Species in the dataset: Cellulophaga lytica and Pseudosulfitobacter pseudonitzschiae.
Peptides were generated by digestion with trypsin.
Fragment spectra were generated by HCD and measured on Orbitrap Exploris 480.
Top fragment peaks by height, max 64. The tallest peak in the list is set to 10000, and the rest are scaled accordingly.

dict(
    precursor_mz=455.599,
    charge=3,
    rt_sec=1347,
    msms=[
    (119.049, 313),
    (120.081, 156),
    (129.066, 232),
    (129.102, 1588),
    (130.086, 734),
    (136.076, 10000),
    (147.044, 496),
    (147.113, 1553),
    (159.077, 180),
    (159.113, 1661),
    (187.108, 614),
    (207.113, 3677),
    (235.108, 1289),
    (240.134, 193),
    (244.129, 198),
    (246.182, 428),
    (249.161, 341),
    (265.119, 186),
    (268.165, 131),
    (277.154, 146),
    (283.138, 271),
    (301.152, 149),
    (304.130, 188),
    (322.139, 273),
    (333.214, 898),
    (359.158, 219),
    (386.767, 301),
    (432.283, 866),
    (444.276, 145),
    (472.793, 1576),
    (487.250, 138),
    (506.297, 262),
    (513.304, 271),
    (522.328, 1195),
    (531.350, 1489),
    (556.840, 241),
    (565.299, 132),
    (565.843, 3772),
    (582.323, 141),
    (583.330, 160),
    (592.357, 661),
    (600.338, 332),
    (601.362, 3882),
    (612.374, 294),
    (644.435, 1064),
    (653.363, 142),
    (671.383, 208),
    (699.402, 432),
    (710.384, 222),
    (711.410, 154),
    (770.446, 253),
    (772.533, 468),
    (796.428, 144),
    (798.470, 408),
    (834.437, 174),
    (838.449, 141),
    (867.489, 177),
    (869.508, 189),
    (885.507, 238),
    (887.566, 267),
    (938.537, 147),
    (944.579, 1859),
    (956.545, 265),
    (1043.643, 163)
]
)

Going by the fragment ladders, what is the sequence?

Precursor: m/z 455.599; charge: 3+; neutral mass: 1363.775 Da.

Beginning at water plus a proton (19.018), read the y ions from the C-terminus:
y1 147.113: +128.095 = K
y2 246.182: +99.069 = V
y3 333.214: +87.032 = S
y4 432.283: +99.069 = V
y5 531.350: +99.067 = V
y6 644.435: +113.085 = L/I
y7 772.533: +128.098 = K
y8 887.566: +115.033 = D
y9 944.579: +57.013 = G
y10 1043.643: +99.064 = V
MH+ minus the last y ion: 321.14 = unidentified residues

Stepping through the b ions from the N-terminus, beginning from a proton (1.007):
b2 235.108: +234.101 = maybe A + Y, or F + S, or H + P; order not shown
b3 322.139: +87.031 = S
b 834.437: +512.298 = unidentified residues

Partial sequence: <234.101>SVGDKLVVSVK. Each L may be isoleucine.

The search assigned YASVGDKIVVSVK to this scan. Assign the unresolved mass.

- YA: calculated 234.100, observed 234.101
The whole peptide comes to 1363.771 Da, against 1363.775 measured.

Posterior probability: 99%
Fragment assignments: {"136.08": "imm. Y", "601.36": "y12++", "565.84": "y11++", "207.11": "a2", "944.58": "y9", "159.11": "SV-CO internal", "129.10": "y1-H2O", "472.79": "y9++", "147.11": "y1", "531.35": "y5", "235.11": "b2", "522.33": "y10++", "644.44": "y6", "333.21": "y3", "432.28": "y4", "130.09": "y1-NH3", "592.36": "y12-H2O++", "187.11": "SV internal", "772.53": "y7", "246.18": "y2", "386.77": "y7++", "322.14": "b3", "887.57": "y8", "556.84": "y11-H2O++", "359.16": "SVGD internal", "244.13": "DK internal", "304.13": "b3-H2O", "159.08": "AS internal", "834.44": "b8", "1043.64": "y10", "301.15": "GDK internal"}